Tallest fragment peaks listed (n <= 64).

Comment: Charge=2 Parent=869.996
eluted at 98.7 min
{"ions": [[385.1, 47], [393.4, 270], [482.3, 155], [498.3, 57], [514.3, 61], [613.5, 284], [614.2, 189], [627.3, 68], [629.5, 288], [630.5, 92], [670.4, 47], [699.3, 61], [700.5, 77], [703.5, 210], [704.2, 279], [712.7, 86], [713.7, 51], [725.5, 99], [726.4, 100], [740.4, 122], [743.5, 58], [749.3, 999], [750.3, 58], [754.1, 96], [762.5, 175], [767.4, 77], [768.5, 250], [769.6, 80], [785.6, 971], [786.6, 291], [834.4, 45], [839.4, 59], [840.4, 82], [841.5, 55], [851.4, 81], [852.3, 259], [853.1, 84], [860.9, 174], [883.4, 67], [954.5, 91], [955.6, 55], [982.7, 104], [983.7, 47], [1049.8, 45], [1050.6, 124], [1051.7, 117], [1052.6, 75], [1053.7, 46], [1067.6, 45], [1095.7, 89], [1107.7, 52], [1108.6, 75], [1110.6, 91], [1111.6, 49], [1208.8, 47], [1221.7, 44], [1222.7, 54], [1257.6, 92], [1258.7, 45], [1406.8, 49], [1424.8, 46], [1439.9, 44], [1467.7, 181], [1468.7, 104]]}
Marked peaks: y4 at 482.3; y5 at 629.5; y6 at 785.6; y10++ at 613.5; y13++ at 749.3; b5 at 514.3; b6 at 627.3; b7 at 740.4; b8 at 839.4; b9 at 954.5; b10 at 1110.6; b11 at 1257.6; b13 at 1467.7; y6-H2O at 767.4; y6-NH3 at 768.5; y7-NH3 at 883.4; y10-NH3 at 1208.8; a13 at 1439.9; precursor-H2O++ at 860.9; y5 isotope at 630.5; y6-NH3 isotope at 769.6; y6 isotope at 786.6; b9 isotope at 955.6; b10 isotope at 1111.6; b11 isotope at 1258.7; b13 isotope at 1468.7
Proposed peptide: LEAAELLVDRFPLPR
Chance of being right: 99%
Molecular formula: C80H131N21O22
Calculated monoisotopic mass: 1737.9778 Da
Intensity explained: 57%
Bonds covered: 9 of 14
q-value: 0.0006
Protein match: Protein transport protein SEC23 (SEC23, P15303)
Protein's organism: Saccharomyces cerevisiae
Observed mass: 1737.977 Da
Order not shown by the fragments: L1-E2, A3-E5, P12-L13, P14-R15

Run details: The sample derives from Saccharomyces cerevisiae. The study looks for older proteins that are asymmetrically kept by budding yeast mother cells during division. Cells were synchronized in G1 with alpha-factor mating pheromone, then grown through one cycle while newly made proteins were labelled with a stable isotope amino acid. Mother and daughter cells were then separated and analysed in three datasets, each split into fractions. The sample: material: mother cells; treatment: alpha-factor synchronization; time: one cell cycle after G1 release; fraction: fraction 5. The digestion used trypsin. Spectra were acquired on LTQ Orbitrap. Fragments were measured at unit resolution, so match them within 0.5 m/z.